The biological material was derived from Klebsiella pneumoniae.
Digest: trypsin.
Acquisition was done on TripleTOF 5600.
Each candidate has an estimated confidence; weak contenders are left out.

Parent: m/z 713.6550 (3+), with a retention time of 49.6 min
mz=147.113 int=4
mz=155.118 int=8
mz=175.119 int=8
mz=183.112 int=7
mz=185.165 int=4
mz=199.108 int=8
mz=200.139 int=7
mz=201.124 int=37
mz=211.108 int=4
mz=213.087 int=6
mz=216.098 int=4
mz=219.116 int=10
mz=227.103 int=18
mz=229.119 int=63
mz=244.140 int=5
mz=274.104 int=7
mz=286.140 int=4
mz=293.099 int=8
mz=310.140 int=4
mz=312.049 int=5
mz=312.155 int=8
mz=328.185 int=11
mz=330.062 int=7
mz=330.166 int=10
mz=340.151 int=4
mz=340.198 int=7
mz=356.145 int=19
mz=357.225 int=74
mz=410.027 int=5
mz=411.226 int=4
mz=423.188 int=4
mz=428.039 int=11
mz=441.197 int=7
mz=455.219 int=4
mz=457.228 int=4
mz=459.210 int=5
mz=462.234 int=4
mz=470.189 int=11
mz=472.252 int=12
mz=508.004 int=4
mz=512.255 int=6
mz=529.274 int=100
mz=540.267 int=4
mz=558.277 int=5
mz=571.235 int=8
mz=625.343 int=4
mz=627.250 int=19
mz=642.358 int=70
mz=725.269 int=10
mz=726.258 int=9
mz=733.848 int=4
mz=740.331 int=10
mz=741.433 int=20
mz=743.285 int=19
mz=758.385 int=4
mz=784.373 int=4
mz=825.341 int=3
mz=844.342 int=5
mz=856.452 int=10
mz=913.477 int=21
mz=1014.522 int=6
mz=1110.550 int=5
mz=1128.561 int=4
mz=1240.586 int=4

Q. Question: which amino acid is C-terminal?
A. R (arginine).

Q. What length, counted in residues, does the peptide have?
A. Residues: 19.

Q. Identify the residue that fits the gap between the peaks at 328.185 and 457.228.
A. Between the peaks lies a gap of 129.043, matching glutamate (E), for which the residue mass is 129.043.

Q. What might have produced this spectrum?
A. VEVETPEENTGDVIGDLS(ph)R (confident)

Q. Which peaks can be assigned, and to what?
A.
mz,ion
529.274,y5-H3PO4
357.225,y3-H3PO4
642.358,y6-H3PO4
229.119,b2
201.124,a2
913.477,y9-H3PO4
627.250,y5
356.145,internal PEE
227.103,internal PE
472.252,y4-H3PO4
470.189,internal PEEN
328.185,b3
856.452,y8-H3PO4
740.331,y6
330.166,internal VET
199.108,internal TP
175.119,y1
571.235,internal PEENT
312.155,internal VET-H2O
274.104,internal TGD
1014.522,y10-H3PO4
244.140,y2-H3PO4
558.277,b5
459.210,internal EVET
286.140,internal IGD
457.228,b4
1128.561,y11-H3PO4
540.267,b5-H2O
784.373,b7
211.108,b2-H2O
216.098,internal NT

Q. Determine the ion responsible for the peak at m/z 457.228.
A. m/z: 457.228 | Ion: b4 | Description: the first 4 residues (VEVE), charge 1+

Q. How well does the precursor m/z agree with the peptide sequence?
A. m/z (calc) = 713.6545; error = +0.7 ppm.